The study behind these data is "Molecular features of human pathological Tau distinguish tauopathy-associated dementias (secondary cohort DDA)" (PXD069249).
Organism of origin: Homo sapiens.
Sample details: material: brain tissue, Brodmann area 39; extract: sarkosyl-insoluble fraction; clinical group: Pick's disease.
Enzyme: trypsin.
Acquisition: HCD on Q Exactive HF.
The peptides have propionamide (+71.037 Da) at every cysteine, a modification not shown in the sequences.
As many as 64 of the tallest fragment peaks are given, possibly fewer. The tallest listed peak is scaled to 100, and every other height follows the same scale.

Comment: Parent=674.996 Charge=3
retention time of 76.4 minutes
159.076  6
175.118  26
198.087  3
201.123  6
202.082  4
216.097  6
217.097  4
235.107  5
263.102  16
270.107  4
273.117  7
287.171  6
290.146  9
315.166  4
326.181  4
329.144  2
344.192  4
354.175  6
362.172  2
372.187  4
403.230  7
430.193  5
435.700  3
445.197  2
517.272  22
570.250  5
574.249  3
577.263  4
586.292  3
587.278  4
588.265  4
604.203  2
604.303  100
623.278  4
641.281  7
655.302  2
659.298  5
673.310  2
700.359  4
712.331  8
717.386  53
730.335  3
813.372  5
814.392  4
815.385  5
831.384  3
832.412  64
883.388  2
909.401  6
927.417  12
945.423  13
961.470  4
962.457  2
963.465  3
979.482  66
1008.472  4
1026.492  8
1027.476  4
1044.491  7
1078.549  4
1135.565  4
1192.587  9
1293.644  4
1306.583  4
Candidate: GTGGVDTAATGGVFDISNLDR
Conf.: 0.99
PTMs: none
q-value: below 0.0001
Protein: Creatine kinase U-type, mitochondrial (CKMT1A, P12532)
Organism: Homo sapiens
Neutral mass: 2021.966 Da
Order not fixed by the main ion series: G1-T2, D6-T7
Annotation: 604.303 [y5]; 979.482 [y8]; 832.412 [y7]; 717.386 [y6]; 175.118 [y1]; 517.272 [y4]; 263.102 [int. FD]; 945.423 [b12]; 927.417 [b12-H2O]; 290.146 [y2]; 1192.587 [y11]; 1026.492 [b13-H2O]; 712.331 [b9-H2O]; 273.117 [b4]; 403.230 [y3]; 1044.491 [b13]; 641.281 [b8-H2O]; 354.175 [b5-H2O]; 201.123 [int. IS]; 159.076 [b2]; 216.097 [b3]; 570.250 [b7-H2O]; 813.372 [b10-H2O]; 430.193 [int. DISN]; 235.107 [int. FD-CO]; 659.298 [b8]; 815.385 [y7-NH3]; 202.082 [int. SN]; 372.187 [b5]; 1306.583 [b15]; 961.470 [y8-H2O]; 315.166 [int. ISN]; 587.278 [y5-NH3]; 1135.565 [y10]; 588.265 [b7]; 1293.644 [y12]; 344.192 [a5]; 1078.549 [y9]; 700.359 [y6-NH3]; 586.292 [y5-H2O]; 730.335 [b9]; 831.384 [b10]; 198.087 [b3-H2O]; 329.144 [int. GGVD]; 962.457 [y8-NH3]; 362.172 [int. VFD]